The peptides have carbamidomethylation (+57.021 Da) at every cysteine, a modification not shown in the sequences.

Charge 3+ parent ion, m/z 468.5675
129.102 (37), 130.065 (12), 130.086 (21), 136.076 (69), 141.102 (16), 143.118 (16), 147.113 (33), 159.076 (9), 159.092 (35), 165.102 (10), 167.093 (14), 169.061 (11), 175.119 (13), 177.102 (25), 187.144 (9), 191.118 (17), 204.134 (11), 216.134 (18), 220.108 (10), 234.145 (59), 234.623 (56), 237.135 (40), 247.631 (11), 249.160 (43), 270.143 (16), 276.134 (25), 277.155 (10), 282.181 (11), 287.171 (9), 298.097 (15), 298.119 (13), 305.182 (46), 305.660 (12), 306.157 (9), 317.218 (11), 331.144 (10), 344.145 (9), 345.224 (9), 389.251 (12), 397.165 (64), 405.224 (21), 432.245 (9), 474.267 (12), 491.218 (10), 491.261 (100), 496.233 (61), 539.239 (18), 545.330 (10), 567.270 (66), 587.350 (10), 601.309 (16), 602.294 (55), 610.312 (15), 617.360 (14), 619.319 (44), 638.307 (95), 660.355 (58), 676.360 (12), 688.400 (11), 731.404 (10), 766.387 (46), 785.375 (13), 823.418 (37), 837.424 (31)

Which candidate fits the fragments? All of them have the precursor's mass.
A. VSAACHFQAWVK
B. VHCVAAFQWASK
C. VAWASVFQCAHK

VHCVAAFQWASK, option B. b and y ions matched: 2 for A, 13 for B and 1 for C.

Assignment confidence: 99%
Ions assigned: {"129.10": "y(1)-H2O+", "130.09": "y(1)-NH3+", "147.11": "y(1)+", "159.08": "int. AS", "159.09": "imm. W", "216.13": "y(2)-H2O+", "234.15": "y(2)+", "237.14": "b(2)+", "276.13": "int. FQ", "287.17": "y(3)-H2O+", "298.10": "int. HC", "305.18": "y(3)+", "331.14": "int. CVA", "397.17": "b(3)+", "491.26": "y(4)+", "496.23": "b(4)+", "567.27": "b(5)+", "601.31": "y(5)-H2O+", "602.29": "y(5)-NH3+", "610.31": "a(6)+", "619.32": "y(5)+", "638.31": "b(6)+", "766.39": "y(6)+", "785.38": "b(7)+", "837.42": "y(7)+"}